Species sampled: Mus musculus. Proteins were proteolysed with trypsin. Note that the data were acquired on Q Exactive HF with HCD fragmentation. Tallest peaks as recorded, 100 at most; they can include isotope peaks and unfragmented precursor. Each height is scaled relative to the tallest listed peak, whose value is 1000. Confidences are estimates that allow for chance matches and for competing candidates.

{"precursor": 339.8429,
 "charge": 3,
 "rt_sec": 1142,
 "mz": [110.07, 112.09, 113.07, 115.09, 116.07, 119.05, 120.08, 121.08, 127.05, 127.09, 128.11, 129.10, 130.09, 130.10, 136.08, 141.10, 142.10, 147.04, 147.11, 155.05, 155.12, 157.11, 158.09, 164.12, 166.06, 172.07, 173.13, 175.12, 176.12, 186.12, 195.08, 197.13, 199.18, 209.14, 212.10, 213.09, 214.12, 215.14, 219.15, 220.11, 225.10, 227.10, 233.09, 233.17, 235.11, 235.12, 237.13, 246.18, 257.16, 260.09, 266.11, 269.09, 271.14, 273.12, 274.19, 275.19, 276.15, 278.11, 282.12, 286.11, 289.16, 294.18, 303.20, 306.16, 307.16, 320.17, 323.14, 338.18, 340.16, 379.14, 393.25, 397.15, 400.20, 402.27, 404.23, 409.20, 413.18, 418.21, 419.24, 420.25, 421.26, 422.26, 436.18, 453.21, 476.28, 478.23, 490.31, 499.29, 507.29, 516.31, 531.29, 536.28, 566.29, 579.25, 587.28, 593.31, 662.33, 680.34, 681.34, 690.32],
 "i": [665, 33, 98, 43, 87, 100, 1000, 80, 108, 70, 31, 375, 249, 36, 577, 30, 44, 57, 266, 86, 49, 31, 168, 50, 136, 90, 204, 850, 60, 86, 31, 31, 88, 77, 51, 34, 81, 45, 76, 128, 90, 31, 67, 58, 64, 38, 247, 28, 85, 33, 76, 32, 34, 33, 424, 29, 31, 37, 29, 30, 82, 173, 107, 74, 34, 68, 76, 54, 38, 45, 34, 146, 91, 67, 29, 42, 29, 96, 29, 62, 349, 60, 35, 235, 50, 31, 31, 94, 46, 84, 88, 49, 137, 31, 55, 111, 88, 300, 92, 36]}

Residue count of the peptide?
9 amino acid residues.

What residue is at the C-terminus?
Arginine, written R.

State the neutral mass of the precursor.
Multiplying (m/z − 1.00728) by 3 gives a neutral mass of 1016.507 Da.

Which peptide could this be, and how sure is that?
* TVHSGDFVR [confident, 99%]

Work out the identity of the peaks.
110.07 [Imm-H] | 112.09 [Imm-R-NH3] | 120.08 [Imm-F] | 121.08 [Imm-F isotope] | 157.11 [y1-H2O] | 158.09 [y1-NH3] | 173.13 [a2] | 175.12 [y1] | 176.12 [y1 isotope] | 209.14 [internal VH-CO] | 225.10 [internal HS] | 237.13 [internal VH] | 257.16 [y2-NH3] | 260.09 [internal SGD] | 274.19 [y2] | 275.19 [y2 isotope] | 282.12 [internal HSG] | 306.16 [y8+++] | 320.17 [b3-H2O] | 338.18 [b3] | 397.15 [internal HSGD] | 400.20 [y7-H2O++] | 404.23 [y3-NH3] | 409.20 [y7++] | 421.26 [y3] | 422.26 [y3 isotope] | 536.28 [y4] | 579.25 [b6-H2O] | 593.31 [y5] | 662.33 [y6-H2O] | 680.34 [y6] | 681.34 [y6 isotope]